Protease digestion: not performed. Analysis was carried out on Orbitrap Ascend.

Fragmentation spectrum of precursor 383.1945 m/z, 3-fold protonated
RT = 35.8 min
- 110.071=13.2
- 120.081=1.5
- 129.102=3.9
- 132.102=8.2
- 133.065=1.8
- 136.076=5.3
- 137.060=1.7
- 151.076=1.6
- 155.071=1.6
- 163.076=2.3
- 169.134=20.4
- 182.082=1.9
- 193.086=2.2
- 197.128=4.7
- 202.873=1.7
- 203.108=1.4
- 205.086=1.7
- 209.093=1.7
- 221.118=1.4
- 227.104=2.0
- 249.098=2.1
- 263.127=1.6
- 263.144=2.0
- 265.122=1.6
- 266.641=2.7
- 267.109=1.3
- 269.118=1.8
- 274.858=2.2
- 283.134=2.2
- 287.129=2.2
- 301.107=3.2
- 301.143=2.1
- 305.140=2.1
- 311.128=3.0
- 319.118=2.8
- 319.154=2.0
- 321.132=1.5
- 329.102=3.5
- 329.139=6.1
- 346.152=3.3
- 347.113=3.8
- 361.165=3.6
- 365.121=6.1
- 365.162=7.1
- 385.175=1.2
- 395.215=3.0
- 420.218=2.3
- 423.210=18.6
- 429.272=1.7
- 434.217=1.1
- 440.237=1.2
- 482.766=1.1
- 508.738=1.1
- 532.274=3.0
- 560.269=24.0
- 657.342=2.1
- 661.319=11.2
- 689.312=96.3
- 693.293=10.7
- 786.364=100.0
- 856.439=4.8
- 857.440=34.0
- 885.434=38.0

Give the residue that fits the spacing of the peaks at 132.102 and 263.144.
Measured gap 131.042 versus residue mass 131.040: a match to methionine (M).

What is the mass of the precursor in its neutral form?
1146.562 Da, obtained as 3 × (m/z − 1.00728).

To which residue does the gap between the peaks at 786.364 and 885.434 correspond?
Spacing 99.070 -> valine (V), residue mass 99.068.

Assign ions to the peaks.
y1 +I at 132.102, y2 +M at 263.144, b3 +REH at 423.210, b4 +H at 560.269, b5 +E at 689.312, b6 +P at 786.364, b7 +V at 885.434, b8²⁺ +M at 508.738, b6-NH3²⁺ at 385.175, b7-H2O²⁺ at 434.217, a3 at 395.215, a4 at 532.274, a5 at 661.319, a7 at 857.440, int PV-CO at 169.134, int PV at 197.128, int EP-H2O at 209.093, int EP at 227.104, int EH-H2O at 249.098, int EH at 267.109, imm H at 110.071

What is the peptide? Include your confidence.
REHHEPVMI
Conf.: very strong, 99%

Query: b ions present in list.
b3, b4, b5, b6, b7 and b8.

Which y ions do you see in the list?
y1 and y2.

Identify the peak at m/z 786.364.
The ion b6 accounts for m/z 786.364: the first 6 residues (REHHEP), charge 1+.

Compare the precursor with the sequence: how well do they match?
The calculated m/z comes out at 383.1941, for an error of +1.1 ppm.